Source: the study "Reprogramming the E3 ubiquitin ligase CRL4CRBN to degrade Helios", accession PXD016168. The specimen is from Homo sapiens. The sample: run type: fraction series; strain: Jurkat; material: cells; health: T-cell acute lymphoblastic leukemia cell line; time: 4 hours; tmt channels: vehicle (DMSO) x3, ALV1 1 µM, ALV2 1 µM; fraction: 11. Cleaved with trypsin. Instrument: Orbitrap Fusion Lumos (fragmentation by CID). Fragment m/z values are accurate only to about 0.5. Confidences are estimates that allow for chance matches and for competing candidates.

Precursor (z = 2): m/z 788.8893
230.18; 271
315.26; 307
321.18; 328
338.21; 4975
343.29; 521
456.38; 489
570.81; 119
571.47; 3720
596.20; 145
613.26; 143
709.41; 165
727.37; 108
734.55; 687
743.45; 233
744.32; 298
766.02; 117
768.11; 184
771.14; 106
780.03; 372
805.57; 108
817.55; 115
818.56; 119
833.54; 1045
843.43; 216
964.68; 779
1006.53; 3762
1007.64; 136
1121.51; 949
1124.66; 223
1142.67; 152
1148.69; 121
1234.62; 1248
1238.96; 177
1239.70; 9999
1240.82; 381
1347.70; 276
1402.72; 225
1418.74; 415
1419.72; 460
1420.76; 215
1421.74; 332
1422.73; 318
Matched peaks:
1239.70 → b8
338.21 → y2
1006.53 → y7
571.47 → b3
1234.62 → y9
833.54 → b5
1121.51 → y8
964.68 → b6
734.55 → b4
343.29 → b1
456.38 → b2
1240.82 → b8 isotope
780.03 → parent-H2O++
321.18 → y2-NH3
315.26 → a1
744.32 → y5
1402.72 → b9
1124.66 → b7
843.43 → y6
613.26 → y4
1007.64 → y7 isotope
727.37 → y5-NH3
What it could be:
1. (+229.16)-LLDYVMC(+57.02)DYR, 0.99
Modified residues: a TMT 6/10/11-plex tag on the N-terminus and carbamidomethylation on C7
Formula: C67[13C]4H110N15[15N]O20S2
Monoisotopic mass: 1575.7628 Da
Mass error: +0.8 ppm
Share of listed intensity explained: 88%
Backbone bonds with an ion: 9 of 9
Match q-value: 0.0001
Protein: Trafficking protein particle complex subunit 11 (TRAPPC11, Q7Z392)
Observed mass: 1575.764 Da
Order not shown by the fragments: none